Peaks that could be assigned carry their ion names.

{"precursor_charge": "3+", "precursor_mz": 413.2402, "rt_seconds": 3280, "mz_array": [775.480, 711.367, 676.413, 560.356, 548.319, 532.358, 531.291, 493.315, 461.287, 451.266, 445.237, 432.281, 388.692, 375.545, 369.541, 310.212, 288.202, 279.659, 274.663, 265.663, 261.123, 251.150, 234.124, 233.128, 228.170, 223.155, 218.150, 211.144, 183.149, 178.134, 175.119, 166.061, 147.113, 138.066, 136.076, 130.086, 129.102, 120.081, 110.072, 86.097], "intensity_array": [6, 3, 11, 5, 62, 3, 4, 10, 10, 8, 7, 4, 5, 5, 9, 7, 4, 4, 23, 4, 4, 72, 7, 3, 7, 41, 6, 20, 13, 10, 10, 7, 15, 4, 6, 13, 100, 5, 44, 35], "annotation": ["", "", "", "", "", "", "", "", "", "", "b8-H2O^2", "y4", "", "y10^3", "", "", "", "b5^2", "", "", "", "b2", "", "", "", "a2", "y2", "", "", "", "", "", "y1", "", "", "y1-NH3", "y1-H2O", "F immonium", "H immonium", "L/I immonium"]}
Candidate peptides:
1. LHLGHTFTLAK, almost certain, 99%
Calculated monoisotopic mass: 1236.6979 Da; Error: +0.7 ppm; Bond coverage: 6 of 10; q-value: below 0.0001; Precursor neutral mass: 1236.699 Da

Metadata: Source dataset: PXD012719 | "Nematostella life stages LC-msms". Organism(s): Nematostella vectensis. Protease used: trypsin. Instrument and fragmentation method: Q Exactive, HCD.